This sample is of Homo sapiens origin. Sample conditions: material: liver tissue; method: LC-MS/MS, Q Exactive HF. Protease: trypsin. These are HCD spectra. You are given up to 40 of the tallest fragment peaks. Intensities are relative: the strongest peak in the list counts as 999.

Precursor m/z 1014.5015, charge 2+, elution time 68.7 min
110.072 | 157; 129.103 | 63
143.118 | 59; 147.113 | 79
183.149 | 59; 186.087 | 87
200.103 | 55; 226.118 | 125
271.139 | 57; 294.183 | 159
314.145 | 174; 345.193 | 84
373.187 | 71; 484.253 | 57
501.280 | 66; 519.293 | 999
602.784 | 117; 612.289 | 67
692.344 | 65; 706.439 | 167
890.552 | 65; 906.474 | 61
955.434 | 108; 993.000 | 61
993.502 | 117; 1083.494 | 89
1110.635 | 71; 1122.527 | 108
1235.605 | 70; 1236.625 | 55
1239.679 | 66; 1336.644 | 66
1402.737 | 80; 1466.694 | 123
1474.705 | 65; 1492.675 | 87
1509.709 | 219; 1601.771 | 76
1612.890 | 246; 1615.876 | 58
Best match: [+43.0058]-AAQIGAHTLSGAC[+57.0215]LDPGAFK
Reliability: 99%
Elemental formula: C87H138N26O28S; Intensity explained: 62%; Protein: Electron transfer flavoprotein-ubiquinone oxidoreductase, mitochondrial (ETFDH, Q16134); Protein's organism: Homo sapiens; Measured neutral mass: 2026.988 Da
Fragment assignments:
110.072,imm. H
129.103,y1-18
147.113,y1
186.087,b2
200.103,int AQ
226.118,int PGA
294.183,y2
314.145,b3
373.187,int PGAF
484.253,b5
519.293,y5
692.344,b7
906.474,b9
993.502,b10
1122.527,y11
1235.605,y12
1336.644,y13
1492.675,b15-17
1509.709,b15
1601.771,y16